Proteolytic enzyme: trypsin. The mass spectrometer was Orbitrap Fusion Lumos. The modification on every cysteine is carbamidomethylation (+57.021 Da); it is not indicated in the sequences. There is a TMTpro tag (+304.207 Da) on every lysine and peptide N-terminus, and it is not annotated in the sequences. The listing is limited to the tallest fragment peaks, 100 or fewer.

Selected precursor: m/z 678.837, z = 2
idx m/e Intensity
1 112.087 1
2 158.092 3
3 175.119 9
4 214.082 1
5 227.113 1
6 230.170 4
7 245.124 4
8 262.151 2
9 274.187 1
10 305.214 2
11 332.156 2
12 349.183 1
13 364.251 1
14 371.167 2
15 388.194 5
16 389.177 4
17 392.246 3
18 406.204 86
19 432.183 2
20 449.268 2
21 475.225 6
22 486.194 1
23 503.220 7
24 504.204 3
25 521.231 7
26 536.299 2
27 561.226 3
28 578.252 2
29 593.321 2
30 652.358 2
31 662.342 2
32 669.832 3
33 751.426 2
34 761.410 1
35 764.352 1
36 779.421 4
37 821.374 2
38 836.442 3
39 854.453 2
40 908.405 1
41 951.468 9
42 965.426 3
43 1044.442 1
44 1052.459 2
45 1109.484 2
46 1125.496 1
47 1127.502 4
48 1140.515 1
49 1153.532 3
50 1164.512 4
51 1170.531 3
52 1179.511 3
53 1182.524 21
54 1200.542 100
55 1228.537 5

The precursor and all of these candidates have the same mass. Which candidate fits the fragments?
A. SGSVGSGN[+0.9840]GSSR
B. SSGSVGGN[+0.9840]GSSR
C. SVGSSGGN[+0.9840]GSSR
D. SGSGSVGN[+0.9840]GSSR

The peptide is SGSGSVGN[+0.9840]GSSR (D).

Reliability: 99%
Fragment annotation: y4 at 406.204; b8 at 951.468; y1 at 175.119; y5 at 521.231; y5-H2O at 503.220; y4-H2O at 388.194; y4-NH3 at 389.177; b6 at 779.421; y2-NH3 at 245.124; y11 at 965.426; y6-NH3 at 561.226; y1-NH3 at 158.092; b7 at 836.442; b1 at 392.246; y5-NH3 at 504.204; parent-H2O^2 at 669.832; a6 at 751.426; y6 at 578.252; b4 at 593.321; whole tag at 305.214; b5-H2O at 662.342; b3 at 536.299; y2 at 262.151; y9 at 821.374; y3-NH3 at 332.156; b2 at 449.268; immonium R-NH3 at 112.087; y10 at 908.405; y8 at 764.352; a1 at 364.251; y3 at 349.183; b6-H2O at 761.410